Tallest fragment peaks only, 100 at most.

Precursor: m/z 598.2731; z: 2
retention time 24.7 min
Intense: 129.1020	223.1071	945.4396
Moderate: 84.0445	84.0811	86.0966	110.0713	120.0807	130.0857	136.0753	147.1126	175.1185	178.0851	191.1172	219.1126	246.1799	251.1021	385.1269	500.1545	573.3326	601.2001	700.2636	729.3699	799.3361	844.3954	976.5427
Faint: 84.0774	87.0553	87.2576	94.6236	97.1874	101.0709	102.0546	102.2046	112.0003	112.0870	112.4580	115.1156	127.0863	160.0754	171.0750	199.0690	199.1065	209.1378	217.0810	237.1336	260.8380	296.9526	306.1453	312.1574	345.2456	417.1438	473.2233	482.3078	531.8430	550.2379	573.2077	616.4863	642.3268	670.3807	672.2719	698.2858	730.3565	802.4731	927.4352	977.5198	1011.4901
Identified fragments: y1+ +K 147.11, y2+ +V 246.18, y3+ +V 345.25, y4+ +H 482.31, y5+ +C[Carbamidomethyl] 642.33, y6+ +S 729.37, y7+ +D 844.40, y8+ +T 945.44, y8++ 473.22, b2+ +SY 251.10, y1-H2O+ 129.10, y1-NH3+ 130.09, y8-H2O+ 927.44, b7-H2O++ 417.14, a2+ 223.11, int. TD-H2O 199.07, int. HV-CO 209.14, int. TD 217.08, int. HV 237.13, int. SC[Carbamidomethyl]H 385.13, int. DSC[Carbamidomethyl]H 500.15, immonium K-NH3 84.08, immonium H 110.07, immonium Y 136.08
Plausible peptides:
  SYTDSC[Carbamidomethyl]HVVK - 0.99
Mods: carbamidomethylation on C6
Calculated monoisotopic mass: 1194.5339 Da
Matched intensity: 64%
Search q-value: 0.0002
From protein: DOCK9_10_11 (MEDL_69289, A0A8S3VSX7)
Taxon: Mytilus edulis
Probably mixed in: FASSTKPTLSR (2+), giving y1+ 175.12, b2+ 219.11, b3+ 306.15, y5+ 573.33, y7+ 802.47, y9+ 976.54

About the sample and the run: The material is from Mytilus edulis. Experimental condition: material: digestive gland mitochondria; extract: phosphoprotein enrichment; treatment: hypoxia-reoxygenation (10 min anoxia, 15 min reoxygenation). Protein digestion was performed with trypsin. The peptides were measured on Q Exactive.